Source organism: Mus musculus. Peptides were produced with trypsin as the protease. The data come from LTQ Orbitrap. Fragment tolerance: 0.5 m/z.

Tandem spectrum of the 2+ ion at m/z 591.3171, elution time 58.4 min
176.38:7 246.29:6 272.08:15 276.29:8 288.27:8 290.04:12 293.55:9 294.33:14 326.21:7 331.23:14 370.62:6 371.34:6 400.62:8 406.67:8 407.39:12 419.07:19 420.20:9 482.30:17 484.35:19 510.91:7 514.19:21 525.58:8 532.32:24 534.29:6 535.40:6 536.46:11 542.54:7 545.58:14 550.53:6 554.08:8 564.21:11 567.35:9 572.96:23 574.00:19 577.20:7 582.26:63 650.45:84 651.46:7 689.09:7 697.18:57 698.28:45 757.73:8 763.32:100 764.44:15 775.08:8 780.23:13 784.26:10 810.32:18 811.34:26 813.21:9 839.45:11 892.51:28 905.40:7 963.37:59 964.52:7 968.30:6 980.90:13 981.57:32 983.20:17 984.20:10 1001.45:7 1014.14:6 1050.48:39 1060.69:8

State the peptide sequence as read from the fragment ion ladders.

The 2+ precursor at m/z 591.3171 corresponds to a neutral mass of 1180.620 Da.

The y ladder begins at 19.018 (water plus a proton) and is read from the C-terminus:
y2 294.33: +275.31 = perhaps C(+57.02) + D, or F + K/Q, or K/Q + M(+15.99) (order unknown)
y3 407.39: +113.06 = L/I
y4 536.46: +129.07 = E
y5 650.45: +113.99 = N
y6 763.32: +112.87 = L/I
y7 892.51: +129.19 = E
y8 963.37: +70.86 = A
y9 1050.48: +87.11 = S
Delta (MH+ - last y): 131.15 = M

Start at 1.007 (a proton) and follow the b series from the N-terminus:
b? 290.04: +289.03 = perhaps C(+57.02) + E (order unknown)
b? 419.07: +129.03 = E
b? 532.32: +113.25 = L/I
b? 1001.45: +469.13 = a gap of unknown composition
What is left from the last b ion to MH+ less water: 162.17 = a gap of unknown composition

b 1001.45 plus y 294.33 differs from the neutral mass plus two protons by 113.15 = L/I

What the steps support is MSAELNELL(162.17 Da); they leave the rest open. L = Leu or Ile.

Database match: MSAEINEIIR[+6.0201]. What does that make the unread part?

R[+6.0201] accounts for the 162.17 gap (calc. 162.121).
Total: 1180.622 Da calculated, 1180.620 Da from the precursor.

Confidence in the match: 0.99
Interpreted peaks:
b3-H2O: 272.08
y2-H2O: 276.29
b3: 290.04
y2: 294.33
y3: 407.39
b4: 419.07
y8(2+): 482.30
b5-H2O: 514.19
b5: 532.32
y4: 536.46
p-H2O(2+): 582.26
y5: 650.45
y5+i: 651.46
y6: 763.32
y6+i: 764.44
y7: 892.51
y8: 963.37
y8+i: 964.52
b9: 1001.45
y9: 1050.48